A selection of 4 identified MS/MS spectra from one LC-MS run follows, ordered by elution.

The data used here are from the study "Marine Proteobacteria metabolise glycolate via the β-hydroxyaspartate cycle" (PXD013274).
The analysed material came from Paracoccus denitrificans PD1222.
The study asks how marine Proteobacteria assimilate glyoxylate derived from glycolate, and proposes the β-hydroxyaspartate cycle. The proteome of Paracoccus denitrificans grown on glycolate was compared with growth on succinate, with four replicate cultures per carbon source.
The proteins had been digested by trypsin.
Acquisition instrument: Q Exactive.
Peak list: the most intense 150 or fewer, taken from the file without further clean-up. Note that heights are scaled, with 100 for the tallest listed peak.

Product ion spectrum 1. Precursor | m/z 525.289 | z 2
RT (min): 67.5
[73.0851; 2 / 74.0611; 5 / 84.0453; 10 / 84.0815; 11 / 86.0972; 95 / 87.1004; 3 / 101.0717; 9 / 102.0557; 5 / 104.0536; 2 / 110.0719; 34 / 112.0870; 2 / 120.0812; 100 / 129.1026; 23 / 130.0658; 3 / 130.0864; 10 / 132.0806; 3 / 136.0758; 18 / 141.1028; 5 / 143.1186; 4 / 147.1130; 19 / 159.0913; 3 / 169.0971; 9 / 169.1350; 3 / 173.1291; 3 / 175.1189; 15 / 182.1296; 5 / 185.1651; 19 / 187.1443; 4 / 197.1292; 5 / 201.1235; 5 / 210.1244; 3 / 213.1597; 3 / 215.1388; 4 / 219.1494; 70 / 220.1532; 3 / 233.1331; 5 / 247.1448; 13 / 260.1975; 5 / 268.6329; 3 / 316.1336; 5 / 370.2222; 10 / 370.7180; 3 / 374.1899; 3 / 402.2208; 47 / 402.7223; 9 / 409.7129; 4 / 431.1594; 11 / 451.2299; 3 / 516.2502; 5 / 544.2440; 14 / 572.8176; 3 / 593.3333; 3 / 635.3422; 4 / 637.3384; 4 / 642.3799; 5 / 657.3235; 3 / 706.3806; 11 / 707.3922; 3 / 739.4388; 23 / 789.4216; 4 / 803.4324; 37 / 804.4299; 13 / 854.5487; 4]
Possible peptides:
1. VFPAM(+15.99)DILK [99%]
Chemical formula: C49H80N10O13S
Calculated mass: 1048.5627 Da
From protein: Transcription termination factor Rho (rho, A1AXX5)
Ion assignments: 120.08 = Imm-F | 86.10 = Imm-L/I | 219.15 = a2 | 402.22 = y7^2 | 803.43 = y7 | 129.10 = y1-H2O | 739.44 = y7-CH4SO | 147.11 = y1 | 544.24 = internal PAM(+15.99)DI | 247.14 = b2 | 804.43 = y7 13C | 431.16 = internal PAM(+15.99)D | 84.08 = Imm-K-NH3 | 706.38 = y6 | 370.22 = y7-CH4SO^2 | 130.09 = y1-NH3 | 402.72 = y7^2 13C | 169.10 = internal PA | 260.20 = y2 | 141.10 = internal PA-CO | 642.38 = y6-CH4SO | 316.13 = internal PAM(+15.99) | 635.34 = y5 | 87.10 = Imm-L/I 13C | 657.32 = internal PAM(+15.99)DIL | 220.15 = a2 13C | 104.05 = Imm-M

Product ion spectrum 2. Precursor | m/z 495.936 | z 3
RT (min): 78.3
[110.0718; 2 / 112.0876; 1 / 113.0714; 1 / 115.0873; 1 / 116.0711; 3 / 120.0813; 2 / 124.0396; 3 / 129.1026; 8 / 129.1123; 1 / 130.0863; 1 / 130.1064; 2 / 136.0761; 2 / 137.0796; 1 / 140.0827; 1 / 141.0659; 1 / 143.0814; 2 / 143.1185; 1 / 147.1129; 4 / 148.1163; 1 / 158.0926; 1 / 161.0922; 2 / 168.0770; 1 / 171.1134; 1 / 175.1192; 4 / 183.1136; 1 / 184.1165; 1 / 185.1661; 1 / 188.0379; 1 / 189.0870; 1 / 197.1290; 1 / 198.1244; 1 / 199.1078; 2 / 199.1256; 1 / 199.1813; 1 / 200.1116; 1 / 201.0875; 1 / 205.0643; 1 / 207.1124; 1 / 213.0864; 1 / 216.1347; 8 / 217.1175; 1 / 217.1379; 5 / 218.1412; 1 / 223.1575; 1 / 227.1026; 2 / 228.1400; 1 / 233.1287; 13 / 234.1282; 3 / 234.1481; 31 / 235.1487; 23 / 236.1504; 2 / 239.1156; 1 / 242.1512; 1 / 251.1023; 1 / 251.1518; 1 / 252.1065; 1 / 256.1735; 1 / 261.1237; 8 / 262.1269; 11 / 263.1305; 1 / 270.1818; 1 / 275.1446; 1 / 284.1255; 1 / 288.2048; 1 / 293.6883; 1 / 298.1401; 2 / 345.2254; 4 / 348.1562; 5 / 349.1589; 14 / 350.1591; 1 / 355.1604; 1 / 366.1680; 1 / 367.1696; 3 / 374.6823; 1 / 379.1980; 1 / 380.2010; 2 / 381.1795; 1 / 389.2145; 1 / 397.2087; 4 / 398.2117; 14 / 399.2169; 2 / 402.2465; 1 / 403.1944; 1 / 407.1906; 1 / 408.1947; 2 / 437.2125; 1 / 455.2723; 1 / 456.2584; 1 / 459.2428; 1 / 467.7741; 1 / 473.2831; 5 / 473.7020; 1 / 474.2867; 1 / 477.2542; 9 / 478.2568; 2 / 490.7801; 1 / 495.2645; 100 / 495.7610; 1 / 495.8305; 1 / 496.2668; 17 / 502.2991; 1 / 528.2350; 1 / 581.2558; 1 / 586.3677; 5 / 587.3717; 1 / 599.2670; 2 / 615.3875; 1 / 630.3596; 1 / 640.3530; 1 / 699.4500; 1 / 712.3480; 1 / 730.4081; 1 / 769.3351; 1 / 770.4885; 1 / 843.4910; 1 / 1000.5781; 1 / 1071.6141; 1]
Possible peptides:
1. STPEATEAILQGLR [90%]
Chemical formula: C63H108N18O23
Calculated mass: 1484.7835 Da
From protein: Glutamate--tRNA ligase 2 (gltX2, A1B8E0)
Ion assignments: 586.37 = y5 | 473.28 = y4 | 345.23 = y3 | 175.12 = y1 | 161.09 = a2 | 189.09 = b2 | 587.37 = y5 13C | 640.35 = y12-H2O^2 | 770.49 = y7 | 158.09 = y1-NH3 | 699.45 = y6 | 474.29 = y4 13C | 456.26 = y4-NH3 | 1071.61 = y10 | 455.27 = y4-H2O | 293.69 = y5^2 | 769.34 = b8-H2O | 129.11 = Imm-R | 112.09 = Imm-R-NH3 | 1000.58 = y9 | 288.20 = y2

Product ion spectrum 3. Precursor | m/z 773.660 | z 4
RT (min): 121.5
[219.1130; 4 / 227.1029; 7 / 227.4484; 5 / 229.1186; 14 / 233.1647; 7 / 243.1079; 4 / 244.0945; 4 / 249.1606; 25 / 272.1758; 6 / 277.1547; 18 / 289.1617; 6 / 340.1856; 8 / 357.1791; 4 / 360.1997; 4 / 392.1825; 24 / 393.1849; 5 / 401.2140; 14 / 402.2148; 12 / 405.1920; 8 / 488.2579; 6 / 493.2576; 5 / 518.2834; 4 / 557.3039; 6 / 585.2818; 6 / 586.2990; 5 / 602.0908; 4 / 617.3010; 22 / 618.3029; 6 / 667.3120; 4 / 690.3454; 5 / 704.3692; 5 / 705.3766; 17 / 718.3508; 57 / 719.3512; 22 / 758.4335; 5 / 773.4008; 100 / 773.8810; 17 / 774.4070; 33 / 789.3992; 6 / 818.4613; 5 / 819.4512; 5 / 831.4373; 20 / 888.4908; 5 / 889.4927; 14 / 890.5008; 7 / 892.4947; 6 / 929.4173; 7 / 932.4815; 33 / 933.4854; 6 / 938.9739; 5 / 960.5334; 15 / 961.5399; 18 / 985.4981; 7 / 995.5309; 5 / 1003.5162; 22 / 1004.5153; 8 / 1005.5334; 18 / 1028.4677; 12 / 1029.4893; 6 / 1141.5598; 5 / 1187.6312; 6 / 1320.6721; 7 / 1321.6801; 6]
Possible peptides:
1. YLDLGAGIAVNALGHANPELVATLTEQANR [90%]
Chemical formula: C135H219N39O44
Calculated mass: 3090.6098 Da
From protein: Acetylornithine aminotransferase (argD, A1B3N9)
Ion assignments: 718.35 = y6 | 932.48 = y8 | 249.16 = a2 | 392.18 = b3 | 617.30 = y5 | 1003.52 = y9 | 719.35 = y6 13C | 831.44 = y7 | 277.15 = b2 | 1004.52 = y9 13C | 340.19 = internal PEL | 227.10 = internal PE | 985.50 = y9-H2O | 933.49 = y8 13C | 289.16 = y2 | 618.30 = y5 13C | 1187.63 = b24^2 | 488.26 = y4 | 995.53 = b20^2 | 690.35 = b7 | 938.97 = b19^2 | 493.26 = y9-H2O^2 | 393.18 = b3 13C | 360.20 = y3 | 357.18 = internal DLGA
Likely co-fragmented peptide: DLENLAAIFGVPER, charge 2, m/z 772.41; its peaks: 229.12 = b2 | 401.21 = y3 | 557.30 = y5 | 704.37 = y6 | 888.49 = y8

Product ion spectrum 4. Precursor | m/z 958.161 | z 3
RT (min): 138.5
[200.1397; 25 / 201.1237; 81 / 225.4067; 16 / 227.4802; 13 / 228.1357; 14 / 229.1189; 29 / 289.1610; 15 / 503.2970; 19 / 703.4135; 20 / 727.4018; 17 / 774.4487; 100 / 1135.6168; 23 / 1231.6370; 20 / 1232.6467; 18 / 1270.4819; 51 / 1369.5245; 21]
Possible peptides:
1. DISQLNLTHLLFDMDGDGIATVTLNR [90%]
Chemical formula: C124H202N34O42S
Calculated mass: 2871.4437 Da
From protein: Enoyl-CoA hydratase/isomerase (Pden_2560, A1B553)
Ion assignments: 774.45 = y7 | 201.12 = a2 | 229.12 = b2 | 200.14 = internal LN-CO | 1135.62 = b10 | 703.41 = y6 | 1231.64 = y12 | 503.30 = y4 | 1232.65 = y12 13C | 289.16 = y2 | 228.14 = internal LN